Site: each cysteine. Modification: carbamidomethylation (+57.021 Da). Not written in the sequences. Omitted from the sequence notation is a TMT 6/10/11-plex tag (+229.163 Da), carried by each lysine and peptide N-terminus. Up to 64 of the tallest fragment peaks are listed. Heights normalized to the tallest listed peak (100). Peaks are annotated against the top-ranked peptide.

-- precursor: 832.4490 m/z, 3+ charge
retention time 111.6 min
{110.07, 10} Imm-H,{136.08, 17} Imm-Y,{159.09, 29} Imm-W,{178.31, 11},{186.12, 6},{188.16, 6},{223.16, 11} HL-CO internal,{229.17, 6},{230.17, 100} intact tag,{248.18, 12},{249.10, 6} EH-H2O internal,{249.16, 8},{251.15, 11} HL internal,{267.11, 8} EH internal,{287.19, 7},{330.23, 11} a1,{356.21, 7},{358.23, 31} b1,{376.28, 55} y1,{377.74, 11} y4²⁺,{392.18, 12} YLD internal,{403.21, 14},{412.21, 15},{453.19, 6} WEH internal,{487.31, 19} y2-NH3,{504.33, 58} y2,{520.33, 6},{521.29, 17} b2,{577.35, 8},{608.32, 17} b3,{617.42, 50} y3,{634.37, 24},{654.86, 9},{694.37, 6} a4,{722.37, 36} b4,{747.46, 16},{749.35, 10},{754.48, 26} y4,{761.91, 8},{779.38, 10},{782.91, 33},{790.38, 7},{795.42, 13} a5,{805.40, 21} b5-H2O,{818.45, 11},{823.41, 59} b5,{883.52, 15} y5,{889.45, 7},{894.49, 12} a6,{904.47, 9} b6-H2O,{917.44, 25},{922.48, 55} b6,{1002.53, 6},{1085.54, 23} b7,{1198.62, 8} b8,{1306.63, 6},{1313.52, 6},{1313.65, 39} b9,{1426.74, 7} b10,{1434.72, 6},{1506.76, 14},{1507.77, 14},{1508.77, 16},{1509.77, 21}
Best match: QYSNTVYLDLWEHLQK
Assignment confidence: very strong
Mods: only the fixed ones; Formula: C110[13C]8H177N25[15N]2O32; Precursor mass error: -0.4 ppm; Share of listed intensity explained: 70%; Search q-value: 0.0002; Peptide ends: one end was not made by the enzyme; Order not shown by the fragments: none

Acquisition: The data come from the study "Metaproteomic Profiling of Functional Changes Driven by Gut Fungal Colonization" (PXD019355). Origin (species): Mus musculus. Experimental condition: material: jejunal tissue. Digestion enzyme: trypsin. Spectra from Orbitrap Fusion Lumos, fragmentation method HCD.